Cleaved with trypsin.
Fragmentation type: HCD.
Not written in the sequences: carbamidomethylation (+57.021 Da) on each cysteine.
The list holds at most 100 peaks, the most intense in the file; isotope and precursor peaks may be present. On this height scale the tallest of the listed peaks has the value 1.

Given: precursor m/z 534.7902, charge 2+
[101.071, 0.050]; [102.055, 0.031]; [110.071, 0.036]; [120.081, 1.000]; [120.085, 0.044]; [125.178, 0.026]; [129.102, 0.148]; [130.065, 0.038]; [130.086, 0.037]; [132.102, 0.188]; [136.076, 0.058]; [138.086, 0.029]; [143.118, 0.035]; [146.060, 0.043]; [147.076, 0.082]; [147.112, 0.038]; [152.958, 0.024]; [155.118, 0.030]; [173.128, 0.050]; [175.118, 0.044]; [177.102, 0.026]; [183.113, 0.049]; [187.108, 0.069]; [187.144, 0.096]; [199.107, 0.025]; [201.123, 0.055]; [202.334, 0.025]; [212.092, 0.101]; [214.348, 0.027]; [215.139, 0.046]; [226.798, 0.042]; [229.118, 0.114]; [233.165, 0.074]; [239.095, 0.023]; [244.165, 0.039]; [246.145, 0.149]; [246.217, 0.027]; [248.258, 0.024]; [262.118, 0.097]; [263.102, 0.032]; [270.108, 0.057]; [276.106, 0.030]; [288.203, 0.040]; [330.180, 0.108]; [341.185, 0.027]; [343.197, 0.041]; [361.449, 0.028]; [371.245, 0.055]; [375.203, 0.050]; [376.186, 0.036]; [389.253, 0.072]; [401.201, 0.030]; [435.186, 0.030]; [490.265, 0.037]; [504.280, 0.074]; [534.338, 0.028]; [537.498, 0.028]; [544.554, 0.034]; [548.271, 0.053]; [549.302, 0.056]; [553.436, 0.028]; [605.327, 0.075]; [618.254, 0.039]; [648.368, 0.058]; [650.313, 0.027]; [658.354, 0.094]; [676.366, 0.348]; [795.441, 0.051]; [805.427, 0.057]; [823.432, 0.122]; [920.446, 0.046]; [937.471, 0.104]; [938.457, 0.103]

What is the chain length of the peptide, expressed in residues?
Length: 9 residues.

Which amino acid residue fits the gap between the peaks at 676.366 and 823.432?
With a residue mass of 147.068, phenylalanine (F) matches the gap of 147.066.

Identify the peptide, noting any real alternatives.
{"KFLDTAFNL": "99%"}

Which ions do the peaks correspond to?
F immonium = 120.081, y_1 = 132.102, y_2-NH3 = 229.118, y_2 = 246.145, internal FN = 262.118, b_3-H2O = 371.245, y_3-H2O = 375.203, y_3-NH3 = 376.186, b_3 = 389.253, internal LDTA = 401.201, internal DTAF = 435.186, b_4 = 504.280, y_5-NH3 = 548.271, b_5 = 605.327, a_6 = 648.368, b_6-H2O = 658.354, b_6 = 676.366, a_7 = 795.441, b_7-H2O = 805.427, b_7 = 823.432, b_8-NH3 = 920.446, b_8 = 937.471

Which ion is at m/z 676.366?
Identity of m/z 676.366: b_6 - the first 6 residues (KFLDTA), charge 1+.

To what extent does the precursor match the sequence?
Error in ppm: +0.7 (calculated m/z 534.7898).

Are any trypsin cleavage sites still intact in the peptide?
Total missed: 1 (after K1).